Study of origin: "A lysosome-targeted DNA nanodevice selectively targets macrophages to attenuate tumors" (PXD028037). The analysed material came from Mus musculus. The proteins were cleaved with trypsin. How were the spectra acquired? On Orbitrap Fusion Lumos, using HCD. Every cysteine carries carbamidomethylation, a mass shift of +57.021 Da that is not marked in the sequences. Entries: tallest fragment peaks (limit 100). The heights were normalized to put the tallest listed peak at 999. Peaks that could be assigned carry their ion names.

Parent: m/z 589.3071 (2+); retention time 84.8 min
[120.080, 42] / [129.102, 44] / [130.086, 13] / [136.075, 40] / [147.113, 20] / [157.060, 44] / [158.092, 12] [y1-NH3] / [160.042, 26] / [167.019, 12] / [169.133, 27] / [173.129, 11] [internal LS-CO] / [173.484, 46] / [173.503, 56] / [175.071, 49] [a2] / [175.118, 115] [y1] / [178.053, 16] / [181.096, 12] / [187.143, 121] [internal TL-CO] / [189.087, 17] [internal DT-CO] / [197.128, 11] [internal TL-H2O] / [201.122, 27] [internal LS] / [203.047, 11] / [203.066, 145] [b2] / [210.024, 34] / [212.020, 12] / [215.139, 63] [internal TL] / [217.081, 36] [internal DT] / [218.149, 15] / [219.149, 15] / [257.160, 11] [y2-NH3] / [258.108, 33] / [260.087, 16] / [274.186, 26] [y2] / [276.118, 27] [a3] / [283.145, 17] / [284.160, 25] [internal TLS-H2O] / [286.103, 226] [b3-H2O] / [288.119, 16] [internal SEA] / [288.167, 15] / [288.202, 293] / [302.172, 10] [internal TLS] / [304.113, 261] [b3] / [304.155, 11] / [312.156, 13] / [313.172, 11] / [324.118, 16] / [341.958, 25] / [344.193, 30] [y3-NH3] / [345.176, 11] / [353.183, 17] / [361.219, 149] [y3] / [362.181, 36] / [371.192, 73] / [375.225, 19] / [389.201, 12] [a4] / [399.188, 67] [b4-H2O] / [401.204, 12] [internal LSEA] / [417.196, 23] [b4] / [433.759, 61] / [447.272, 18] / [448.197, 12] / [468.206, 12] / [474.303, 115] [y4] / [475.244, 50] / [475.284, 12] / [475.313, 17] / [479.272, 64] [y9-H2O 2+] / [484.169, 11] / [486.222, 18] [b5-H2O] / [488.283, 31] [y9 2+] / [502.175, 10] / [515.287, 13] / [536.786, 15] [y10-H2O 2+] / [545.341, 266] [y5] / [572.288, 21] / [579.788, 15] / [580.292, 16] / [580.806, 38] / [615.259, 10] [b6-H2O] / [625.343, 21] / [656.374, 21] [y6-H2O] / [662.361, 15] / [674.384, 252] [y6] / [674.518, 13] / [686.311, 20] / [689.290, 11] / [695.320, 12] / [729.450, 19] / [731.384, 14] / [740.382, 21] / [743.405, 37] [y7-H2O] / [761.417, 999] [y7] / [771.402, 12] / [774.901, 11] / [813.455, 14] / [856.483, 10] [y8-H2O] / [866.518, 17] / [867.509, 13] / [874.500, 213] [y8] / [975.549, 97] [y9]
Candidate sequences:
  SDTLSEAISVR: 0.99
Modified residues: none
Formula: C48H84N14O20
Theoretical neutral mass: 1176.5986 Da
Mass error: +0.9 ppm
Intensity explained: 69%
Source protein: Receptor-type tyrosine-protein phosphatase epsilon (Ptpre, P49446)
Taxon: Mus musculus
Precursor neutral mass: 1176.600 Da